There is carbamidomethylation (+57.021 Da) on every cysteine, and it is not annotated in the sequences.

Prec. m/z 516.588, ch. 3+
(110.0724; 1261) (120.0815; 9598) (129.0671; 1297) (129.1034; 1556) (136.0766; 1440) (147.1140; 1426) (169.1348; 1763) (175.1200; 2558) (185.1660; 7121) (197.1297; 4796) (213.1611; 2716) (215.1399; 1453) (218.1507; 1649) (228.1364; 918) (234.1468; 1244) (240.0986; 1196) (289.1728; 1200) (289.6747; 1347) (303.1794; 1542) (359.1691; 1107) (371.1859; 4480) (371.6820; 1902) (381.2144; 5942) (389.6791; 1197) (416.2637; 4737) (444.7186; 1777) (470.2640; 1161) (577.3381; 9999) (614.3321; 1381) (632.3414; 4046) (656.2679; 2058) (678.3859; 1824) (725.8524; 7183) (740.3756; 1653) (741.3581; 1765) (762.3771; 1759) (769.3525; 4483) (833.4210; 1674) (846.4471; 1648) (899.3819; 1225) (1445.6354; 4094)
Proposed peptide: PDDRDGLFDTIQR 99%
Modified residues: none | Calculated mass: 1546.7376 Da | Intensity explained: 36% | Backbone bonds with an ion: 7 of 12 | Order taken from the database: D2-G6, D9-T10
Labelled peaks:
175.1200: y(1)
303.1794: y(2)
416.2637: y(3)
632.3414: y(5)
725.8524: y(12)^2
656.2679: b(6)
769.3525: b(7)
614.3321: y(5)-18
762.3771: y(6)-17
741.3581: a(7)
120.0815: imm. F

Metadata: Biological source: Homo sapiens. Fragmented using HCD.